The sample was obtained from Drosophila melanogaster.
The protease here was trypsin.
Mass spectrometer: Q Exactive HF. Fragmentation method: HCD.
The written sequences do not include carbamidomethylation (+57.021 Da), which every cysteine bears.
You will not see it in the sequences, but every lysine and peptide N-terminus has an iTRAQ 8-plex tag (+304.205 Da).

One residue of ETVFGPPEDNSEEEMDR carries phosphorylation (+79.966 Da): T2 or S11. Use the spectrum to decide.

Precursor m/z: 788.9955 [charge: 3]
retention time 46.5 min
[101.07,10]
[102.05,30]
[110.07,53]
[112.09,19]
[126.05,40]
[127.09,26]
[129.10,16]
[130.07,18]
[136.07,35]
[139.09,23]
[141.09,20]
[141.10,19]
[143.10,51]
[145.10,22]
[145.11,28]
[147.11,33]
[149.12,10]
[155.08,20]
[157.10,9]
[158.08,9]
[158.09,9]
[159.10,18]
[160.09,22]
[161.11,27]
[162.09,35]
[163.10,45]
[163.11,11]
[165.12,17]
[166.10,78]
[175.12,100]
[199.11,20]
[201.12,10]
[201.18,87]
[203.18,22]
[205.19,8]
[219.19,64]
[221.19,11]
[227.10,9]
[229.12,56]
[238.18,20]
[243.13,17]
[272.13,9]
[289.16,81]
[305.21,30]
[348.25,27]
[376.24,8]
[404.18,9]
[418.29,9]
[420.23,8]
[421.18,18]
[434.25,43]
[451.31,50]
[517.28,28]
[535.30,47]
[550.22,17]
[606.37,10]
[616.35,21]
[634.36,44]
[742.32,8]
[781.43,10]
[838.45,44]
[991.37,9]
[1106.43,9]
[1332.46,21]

Fits S11, not T2: b2+ at 535.30, b3+ at 634.36 and b5+ at 838.45. Position of the modification: S11. Written out: ETVFGPPEDNS(ph)EEEMDR.

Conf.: 99%
Explained peaks: y1+ (175.12), y3+ (421.18), y4+ (550.22), b1+ (434.25), b2+ (535.30), b3+ (634.36), b4+ (781.43), b5+ (838.45), y1-NH3+ (158.09), y2-H2O+ (272.13), y8-H3PO4+ (991.37), b2-H2O+ (517.28), b3-H2O+ (616.35), a3+ (606.37), E immonium (102.05), R-NH3 immonium (112.09), intact tag (305.21)